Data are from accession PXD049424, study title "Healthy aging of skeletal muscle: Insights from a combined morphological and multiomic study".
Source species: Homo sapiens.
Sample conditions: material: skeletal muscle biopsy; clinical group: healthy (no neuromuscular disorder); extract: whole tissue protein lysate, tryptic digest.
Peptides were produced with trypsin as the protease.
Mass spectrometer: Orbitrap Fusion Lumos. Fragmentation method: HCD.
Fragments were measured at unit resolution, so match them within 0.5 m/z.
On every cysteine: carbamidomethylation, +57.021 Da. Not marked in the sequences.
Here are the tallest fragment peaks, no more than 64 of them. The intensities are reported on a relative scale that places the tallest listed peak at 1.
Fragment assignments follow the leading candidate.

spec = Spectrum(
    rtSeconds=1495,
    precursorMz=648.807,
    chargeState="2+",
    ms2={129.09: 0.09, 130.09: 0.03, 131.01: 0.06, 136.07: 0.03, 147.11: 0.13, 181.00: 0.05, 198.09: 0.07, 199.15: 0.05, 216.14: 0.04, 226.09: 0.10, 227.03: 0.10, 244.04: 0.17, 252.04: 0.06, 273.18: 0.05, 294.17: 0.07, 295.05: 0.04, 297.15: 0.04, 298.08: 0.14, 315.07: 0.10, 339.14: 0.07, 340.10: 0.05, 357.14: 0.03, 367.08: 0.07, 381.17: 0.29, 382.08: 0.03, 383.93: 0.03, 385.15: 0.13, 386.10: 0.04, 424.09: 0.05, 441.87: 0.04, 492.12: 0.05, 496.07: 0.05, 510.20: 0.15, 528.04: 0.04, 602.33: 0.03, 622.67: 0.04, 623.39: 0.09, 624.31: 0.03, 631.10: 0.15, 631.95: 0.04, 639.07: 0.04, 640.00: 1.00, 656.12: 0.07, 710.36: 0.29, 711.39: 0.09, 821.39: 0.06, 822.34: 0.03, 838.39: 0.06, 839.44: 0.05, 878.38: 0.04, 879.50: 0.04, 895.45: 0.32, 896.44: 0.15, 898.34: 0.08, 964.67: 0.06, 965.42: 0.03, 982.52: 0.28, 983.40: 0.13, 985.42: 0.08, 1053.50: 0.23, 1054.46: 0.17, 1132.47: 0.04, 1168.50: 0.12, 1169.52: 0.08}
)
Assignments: {"y1": 147.11, "y2": 294.17, "y3": 381.17, "y4": 510.20, "y5": 623.39, "y6": 710.36, "y7": 838.39, "y8": 895.45, "y9": 982.52, "y10": 1053.50, "y11": 1168.50, "b2": 244.04, "b3": 315.07, "y1-H2O": 129.09, "y7-NH3": 821.39, "y8-NH3": 878.38, "y9-NH3": 965.42, "b2-H2O": 226.09, "b3-H2O": 297.15, "b3-NH3": 298.08, "b4-NH3": 385.15, "b9-H2O": 898.34, "b10-H2O": 985.42, "b11-H2O": 1132.47, "a2": 216.14, "prec-H2O²⁺": 640.00, "y3+i": 382.08, "b4-NH3+i": 386.10, "y5+i": 624.31, "y6+i": 711.39, "y7-NH3+i": 822.34, "y8+i": 896.44, "y9+i": 983.40, "y10+i": 1054.46, "y11+i": 1169.52}
Proposed sequence: QDASGQSLESFK
Probability correct: 99%
Other contenders: none close
Chemical formula: C54H85N15O22; Bond coverage: 11 of 11; From protein: Myosin-binding protein C, fast-type (MYBPC2, Q14324); Location: 158-169; Organism: Homo sapiens